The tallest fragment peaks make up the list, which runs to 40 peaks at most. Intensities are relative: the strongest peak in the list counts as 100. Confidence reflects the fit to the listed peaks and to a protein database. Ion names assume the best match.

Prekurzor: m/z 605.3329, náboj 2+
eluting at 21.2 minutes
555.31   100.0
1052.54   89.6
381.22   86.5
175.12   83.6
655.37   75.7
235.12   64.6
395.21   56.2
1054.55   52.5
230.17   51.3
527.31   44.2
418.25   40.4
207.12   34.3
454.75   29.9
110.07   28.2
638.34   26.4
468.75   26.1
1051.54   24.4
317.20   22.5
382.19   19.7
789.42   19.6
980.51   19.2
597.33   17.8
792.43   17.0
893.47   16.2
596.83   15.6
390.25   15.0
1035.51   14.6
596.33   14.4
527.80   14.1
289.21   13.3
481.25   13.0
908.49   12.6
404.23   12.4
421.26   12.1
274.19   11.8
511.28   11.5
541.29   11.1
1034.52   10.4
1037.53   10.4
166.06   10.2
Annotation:
175.12: y1
274.19: y2
421.26: y3
655.37: y5
792.43: y6
893.47: y7
317.20: b1
418.25: b2
555.31: b3
789.42: b5
395.21: b5^2+
468.75: b6^2+
404.23: y3-NH3
541.29: y4-NH3
638.34: y5-NH3
289.21: a1
390.25: a2
527.31: a3
596.33: precursor-H2O^2+
596.83: precursor-NH3^2+
207.12: int. HP-CO
235.12: int. HP
382.19: int. PHF
481.25: int. PHFV
110.07: H immonium
230.17: tag ion
597.33: precursor-NH3^2+ M+1
Assignment: [+229.1629]-STHPHFVR, very high
PTMs: a TMT 6/10/11-plex tag on the N-terminus; Monoisotopic mass: 1208.6617 Da; Measured neutral mass: 1208.651 Da; Order not shown by the fragments: P4-H5

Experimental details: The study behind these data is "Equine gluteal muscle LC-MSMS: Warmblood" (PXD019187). Organism of origin: Equus caballus. Sample details: strain: Warmblood; material: gluteus medius muscle; mixed groups: myofibrillar myopathy and control horses in one TMT10 set; extract: RIPA buffer protein extract, tryptic peptides. Protease for the digest: trypsin. The mass spectrometer was Q Exactive HF.